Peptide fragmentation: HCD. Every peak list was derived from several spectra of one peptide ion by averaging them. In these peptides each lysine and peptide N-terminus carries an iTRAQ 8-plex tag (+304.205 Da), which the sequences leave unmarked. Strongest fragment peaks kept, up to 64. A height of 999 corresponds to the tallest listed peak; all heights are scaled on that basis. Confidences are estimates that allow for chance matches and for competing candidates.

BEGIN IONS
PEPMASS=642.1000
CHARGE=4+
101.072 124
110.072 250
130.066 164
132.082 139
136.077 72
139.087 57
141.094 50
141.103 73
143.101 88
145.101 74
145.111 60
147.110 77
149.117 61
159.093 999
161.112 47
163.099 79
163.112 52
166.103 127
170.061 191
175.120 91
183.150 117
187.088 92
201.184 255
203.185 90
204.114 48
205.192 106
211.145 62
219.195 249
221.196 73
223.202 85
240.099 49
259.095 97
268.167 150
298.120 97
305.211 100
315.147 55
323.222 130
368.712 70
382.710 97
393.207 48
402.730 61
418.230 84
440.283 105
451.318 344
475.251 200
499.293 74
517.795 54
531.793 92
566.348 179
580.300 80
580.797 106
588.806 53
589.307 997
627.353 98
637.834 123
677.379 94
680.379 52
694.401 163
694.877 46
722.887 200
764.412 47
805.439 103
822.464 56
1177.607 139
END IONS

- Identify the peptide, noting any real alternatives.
  GHQHANLDPLGLWQQDK
Confidence: confident

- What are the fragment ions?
  159.093 is imm W; 589.307 is b8 2+; 451.318 is y1; 110.072 is imm H; 722.887 is b11 2+; 475.251 is b6 2+; 566.348 is y2; 694.401 is y3; 268.167 is internal PLG; 1177.607 is b8; 101.072 is imm Q; 637.834 is b9 2+; 183.150 is internal PL-CO; 580.797 is b8-NH3 2+; 805.439 is y4-NH3; 305.211 is tag ion; 627.353 is b3; 382.710 is b4 2+; 677.379 is y3-NH3; 531.793 is b7 2+; 418.230 is b5 2+; 580.300 is b8-H2O 2+; 499.293 is b2; 211.145 is internal PL; 402.730 is y4-H2O 2+; 822.464 is y4; 315.147 is internal WQ; 393.207 is b8 3+; 764.412 is b4